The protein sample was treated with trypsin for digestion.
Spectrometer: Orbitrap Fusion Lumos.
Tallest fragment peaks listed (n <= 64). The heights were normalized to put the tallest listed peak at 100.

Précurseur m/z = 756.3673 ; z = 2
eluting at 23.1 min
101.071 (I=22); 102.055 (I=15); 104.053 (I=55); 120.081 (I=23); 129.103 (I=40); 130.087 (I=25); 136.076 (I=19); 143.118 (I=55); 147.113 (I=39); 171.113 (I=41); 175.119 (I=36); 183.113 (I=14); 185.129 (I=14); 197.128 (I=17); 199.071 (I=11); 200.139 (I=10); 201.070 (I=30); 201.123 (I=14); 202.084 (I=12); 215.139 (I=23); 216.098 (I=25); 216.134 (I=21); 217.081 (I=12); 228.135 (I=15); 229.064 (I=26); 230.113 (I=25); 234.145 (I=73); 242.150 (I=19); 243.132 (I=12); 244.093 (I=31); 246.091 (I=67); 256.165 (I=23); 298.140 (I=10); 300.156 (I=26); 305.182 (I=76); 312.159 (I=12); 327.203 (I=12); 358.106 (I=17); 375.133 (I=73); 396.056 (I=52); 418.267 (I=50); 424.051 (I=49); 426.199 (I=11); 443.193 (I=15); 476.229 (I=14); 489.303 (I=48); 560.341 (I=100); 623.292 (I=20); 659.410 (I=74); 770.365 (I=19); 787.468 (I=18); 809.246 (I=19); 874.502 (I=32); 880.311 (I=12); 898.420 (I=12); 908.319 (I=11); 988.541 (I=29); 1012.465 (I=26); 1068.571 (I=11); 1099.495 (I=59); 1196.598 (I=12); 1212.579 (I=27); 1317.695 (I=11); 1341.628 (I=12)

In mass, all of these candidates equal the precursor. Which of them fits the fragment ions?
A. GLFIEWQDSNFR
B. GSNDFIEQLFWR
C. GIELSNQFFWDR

C, sequence GIELSNQFFWDR. Matched b and y fragment ions: 3 for A, 1 for B and 11 for C.

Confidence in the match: confident, 99%
Labelled peaks: 1099.495 y8, 143.118 a2, 171.113 b2, 175.119 y1, 1212.579 y9, 1012.465 y7, 300.156 b3, 120.081 Imm-F, 101.071 Imm-Q, 623.292 y4, 770.365 y5, 102.055 Imm-E, 476.229 y3, 1341.628 y10, 898.420 y6